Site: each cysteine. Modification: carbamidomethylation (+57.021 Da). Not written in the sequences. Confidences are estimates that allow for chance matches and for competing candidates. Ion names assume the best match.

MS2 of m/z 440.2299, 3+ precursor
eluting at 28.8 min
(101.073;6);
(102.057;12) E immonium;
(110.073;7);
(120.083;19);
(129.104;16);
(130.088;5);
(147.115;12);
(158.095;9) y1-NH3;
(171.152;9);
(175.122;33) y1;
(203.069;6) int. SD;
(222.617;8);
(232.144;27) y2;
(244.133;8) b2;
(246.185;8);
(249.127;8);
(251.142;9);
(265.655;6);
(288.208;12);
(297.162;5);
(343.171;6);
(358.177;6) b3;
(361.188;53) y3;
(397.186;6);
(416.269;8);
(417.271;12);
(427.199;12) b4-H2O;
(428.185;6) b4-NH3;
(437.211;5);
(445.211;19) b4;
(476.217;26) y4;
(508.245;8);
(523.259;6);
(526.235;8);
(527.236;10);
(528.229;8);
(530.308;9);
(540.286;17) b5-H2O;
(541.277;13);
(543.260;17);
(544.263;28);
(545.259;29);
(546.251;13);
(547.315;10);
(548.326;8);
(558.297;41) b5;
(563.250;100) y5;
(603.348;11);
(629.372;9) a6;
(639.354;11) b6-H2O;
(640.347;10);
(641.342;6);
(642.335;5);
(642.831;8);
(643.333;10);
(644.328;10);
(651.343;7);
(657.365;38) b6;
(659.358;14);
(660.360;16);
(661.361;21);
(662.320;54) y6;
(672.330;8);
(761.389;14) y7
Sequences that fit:
1. KDNSIVVSDEGR - 99%
Modified residues: none | Formula: C53H91N17O22 | Precursor mass error: +11.7 ppm | Intensity explained: 52% | Cleavages seen: 10 of 11 | From protein: DNA topoisomerase 4 subunit B (parE, A0A1D2L0P2) | Taxon: Brochothrix thermosphacta | Measured neutral mass: 1317.668 Da | Order taken from the database: K1-D2

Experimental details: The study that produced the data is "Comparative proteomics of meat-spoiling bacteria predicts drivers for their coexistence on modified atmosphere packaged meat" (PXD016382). Recorded for this sample: material: bacterial cells; medium: meat simulation medium; time: exponential growth phase. The enzyme used for digestion was trypsin. The fragmentation method was HCD, and the measurements were made on Q Exactive HF-X.